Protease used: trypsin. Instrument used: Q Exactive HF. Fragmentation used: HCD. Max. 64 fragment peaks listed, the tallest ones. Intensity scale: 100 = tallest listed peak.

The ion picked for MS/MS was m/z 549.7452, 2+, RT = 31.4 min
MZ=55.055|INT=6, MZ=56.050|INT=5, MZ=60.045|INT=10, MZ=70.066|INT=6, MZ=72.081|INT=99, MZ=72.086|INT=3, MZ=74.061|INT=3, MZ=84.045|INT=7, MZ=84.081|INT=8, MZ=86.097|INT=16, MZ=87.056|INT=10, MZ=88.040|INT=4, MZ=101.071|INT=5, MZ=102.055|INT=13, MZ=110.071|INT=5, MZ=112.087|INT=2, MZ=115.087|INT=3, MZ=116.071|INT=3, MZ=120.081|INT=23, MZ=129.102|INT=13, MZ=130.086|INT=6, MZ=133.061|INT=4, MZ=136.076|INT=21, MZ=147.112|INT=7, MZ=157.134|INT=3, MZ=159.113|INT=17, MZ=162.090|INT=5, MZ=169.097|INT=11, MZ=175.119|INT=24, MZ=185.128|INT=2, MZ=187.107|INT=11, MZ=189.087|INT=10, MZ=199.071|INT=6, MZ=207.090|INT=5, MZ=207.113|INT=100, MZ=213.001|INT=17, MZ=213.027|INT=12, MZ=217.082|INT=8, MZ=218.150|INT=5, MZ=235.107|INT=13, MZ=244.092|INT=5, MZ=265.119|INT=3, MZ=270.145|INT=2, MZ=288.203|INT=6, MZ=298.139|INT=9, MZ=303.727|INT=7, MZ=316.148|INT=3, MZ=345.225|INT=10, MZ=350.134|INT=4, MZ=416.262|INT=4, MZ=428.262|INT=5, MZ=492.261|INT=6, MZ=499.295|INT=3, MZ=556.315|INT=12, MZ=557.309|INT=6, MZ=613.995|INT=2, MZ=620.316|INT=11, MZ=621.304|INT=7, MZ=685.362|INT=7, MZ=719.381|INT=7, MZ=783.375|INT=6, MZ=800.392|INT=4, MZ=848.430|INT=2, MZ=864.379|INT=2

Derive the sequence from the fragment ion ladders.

A neutral mass of 1097.476 Da follows from the precursor at m/z 549.7452 with charge 2+.

Stepping through the y ions from the C-terminus, beginning from water plus a proton (19.018):
y1 175.119: +156.101 = R
y2 288.203: +113.084 = L/I
y3 345.225: +57.022 = G
y4 492.261: +147.036 = M(+15.99)
y5 621.304: +129.043 = E
y7 864.379: +243.075 = a gap, perhaps D + Q, or E + N
Beyond the last y ion, up to the whole peptide (MH+): 234.10 = a gap, perhaps A + Y, or F + S, or H + P

For the b series, read from the N-terminus and start from a proton (1.007):
b2 235.107: +234.100 = a gap, perhaps A + Y, or F + S, or H + P
b3 350.134: +115.027 = D

Given the precursor mass, the b ion at 350.134 and the y ion at 621.304 break bonds that are 128.05 apart: Q

Result: [gap 234.100]DQEM(+15.99)GLR, incomplete where a mass is shown. Any L could be I.

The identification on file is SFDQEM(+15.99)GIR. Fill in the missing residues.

SF weighs 234.100, for the gap of 234.100.
Peptide mass: 1097.481 Da (calculated).

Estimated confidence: probable
Peak annotations: [(60.045, "a1"), (84.045, "immonium E-H2O"), (86.097, "immonium L/I"), (88.040, "immonium D"), (101.071, "immonium Q"), (102.055, "immonium E"), (112.087, "immonium R-NH3"), (120.081, "immonium F"), (175.119, "y1"), (207.113, "a2"), (235.107, "b2"), (288.203, "y2"), (345.225, "y3"), (350.134, "b3"), (428.262, "y4-CH4SO"), (492.261, "y4"), (621.304, "y5"), (685.362, "y6-CH4SO"), (800.392, "y7-CH4SO"), (864.379, "y7")]